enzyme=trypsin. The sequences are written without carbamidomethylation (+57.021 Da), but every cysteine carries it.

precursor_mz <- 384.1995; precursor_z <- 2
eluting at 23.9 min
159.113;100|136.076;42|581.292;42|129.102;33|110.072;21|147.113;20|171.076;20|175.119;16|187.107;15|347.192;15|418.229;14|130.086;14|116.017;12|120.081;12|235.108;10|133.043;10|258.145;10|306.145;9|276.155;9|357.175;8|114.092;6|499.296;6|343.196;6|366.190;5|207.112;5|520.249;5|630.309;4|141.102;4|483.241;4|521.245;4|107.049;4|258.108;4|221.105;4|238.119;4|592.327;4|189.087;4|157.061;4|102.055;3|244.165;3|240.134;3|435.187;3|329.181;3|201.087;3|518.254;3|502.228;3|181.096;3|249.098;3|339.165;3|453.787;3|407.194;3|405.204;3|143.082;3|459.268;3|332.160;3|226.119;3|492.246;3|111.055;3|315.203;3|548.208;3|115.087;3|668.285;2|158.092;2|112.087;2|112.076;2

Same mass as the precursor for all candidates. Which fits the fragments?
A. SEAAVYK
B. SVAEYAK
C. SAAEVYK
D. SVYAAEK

Result: D, SVYAAEK. Counting the matched b and y ions gives 1 for A, 4 for B, 1 for C and 7 for D.

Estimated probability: 0.99
Labelled peaks: 147.113 y1+; 276.155 y2+; 347.192 y3+; 418.229 y4+; 581.292 y5+; 187.107 b2+; 492.246 b5+; 129.102 y1-H2O+; 130.086 y1-NH3+; 258.145 y2-H2O+; 329.181 y3-H2O+; 332.160 b3-H2O+; 159.113 a2+; 115.087 int(AA-CO); 143.082 int(AA); 201.087 int(AE); 207.112 int(YA-CO); 235.108 int(YA); 306.145 int(YAA); 435.187 int(YAAE); 102.055 immonium E; 136.076 immonium Y